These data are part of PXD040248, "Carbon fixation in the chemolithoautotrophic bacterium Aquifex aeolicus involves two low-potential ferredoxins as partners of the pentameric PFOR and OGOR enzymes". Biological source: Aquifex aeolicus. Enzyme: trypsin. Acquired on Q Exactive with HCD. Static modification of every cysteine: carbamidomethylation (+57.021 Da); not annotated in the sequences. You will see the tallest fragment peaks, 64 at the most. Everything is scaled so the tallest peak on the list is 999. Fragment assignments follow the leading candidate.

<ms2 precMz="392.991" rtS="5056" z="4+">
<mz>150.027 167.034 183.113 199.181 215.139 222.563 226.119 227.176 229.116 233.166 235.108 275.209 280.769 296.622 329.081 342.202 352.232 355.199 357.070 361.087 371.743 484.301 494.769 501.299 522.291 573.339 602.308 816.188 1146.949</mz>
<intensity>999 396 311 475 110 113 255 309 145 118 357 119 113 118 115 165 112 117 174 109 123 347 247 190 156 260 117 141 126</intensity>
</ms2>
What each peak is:
229.116  b2
275.209  y2
342.202  b3
371.743  y6^2
484.301  y8^2
501.299  y4
Assignment: EVILFPQLKPEKK
Probability correct: 99%
Formula: C75H125N17O19 | Backbone bonds with an ion: 6 of 12 | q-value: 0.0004 | Taxon: Aquifex aeolicus | Stretches of unproven order: E1-V2, L4-F5, P6-Q7, L8-K9, P10-E11